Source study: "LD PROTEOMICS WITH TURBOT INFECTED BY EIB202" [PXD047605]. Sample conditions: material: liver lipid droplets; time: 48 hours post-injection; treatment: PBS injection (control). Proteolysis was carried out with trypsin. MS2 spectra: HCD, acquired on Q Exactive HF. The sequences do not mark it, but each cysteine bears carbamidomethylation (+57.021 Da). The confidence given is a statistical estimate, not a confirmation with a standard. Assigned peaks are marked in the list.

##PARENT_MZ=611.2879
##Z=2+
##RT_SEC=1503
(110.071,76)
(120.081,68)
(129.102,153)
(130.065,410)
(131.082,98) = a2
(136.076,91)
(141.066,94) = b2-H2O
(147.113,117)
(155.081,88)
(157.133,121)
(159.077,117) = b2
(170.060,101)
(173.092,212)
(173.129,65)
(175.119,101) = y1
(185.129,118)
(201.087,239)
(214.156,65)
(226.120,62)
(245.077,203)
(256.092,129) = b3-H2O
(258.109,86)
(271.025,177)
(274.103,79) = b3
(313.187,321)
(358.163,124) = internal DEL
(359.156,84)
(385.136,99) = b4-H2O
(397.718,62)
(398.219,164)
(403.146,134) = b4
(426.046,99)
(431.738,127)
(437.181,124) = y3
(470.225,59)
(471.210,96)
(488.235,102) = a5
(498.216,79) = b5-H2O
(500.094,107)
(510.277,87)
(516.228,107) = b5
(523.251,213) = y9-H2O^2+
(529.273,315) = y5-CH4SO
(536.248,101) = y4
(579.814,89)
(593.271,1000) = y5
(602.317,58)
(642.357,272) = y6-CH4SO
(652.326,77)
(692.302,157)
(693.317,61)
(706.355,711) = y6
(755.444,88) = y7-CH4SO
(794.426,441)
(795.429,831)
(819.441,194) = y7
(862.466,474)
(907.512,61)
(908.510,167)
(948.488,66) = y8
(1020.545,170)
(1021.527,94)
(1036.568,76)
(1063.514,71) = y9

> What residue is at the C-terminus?
Arginine, R.

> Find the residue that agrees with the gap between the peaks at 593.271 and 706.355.
The two peaks differ by 113.084; this matches leucine or isoleucine (L/I), residue mass 113.084.

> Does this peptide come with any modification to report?
Yes, the peptide carries oxidation on M9.

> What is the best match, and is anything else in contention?
GTDELLGVM[Oxidation]DR, probability 90%
Probable second peptide in the scan: AEGTPLEFTQK (2+), giving y1 147.113, b2 201.087, b3 258.109, b4 359.156, y5 652.326, y7 862.466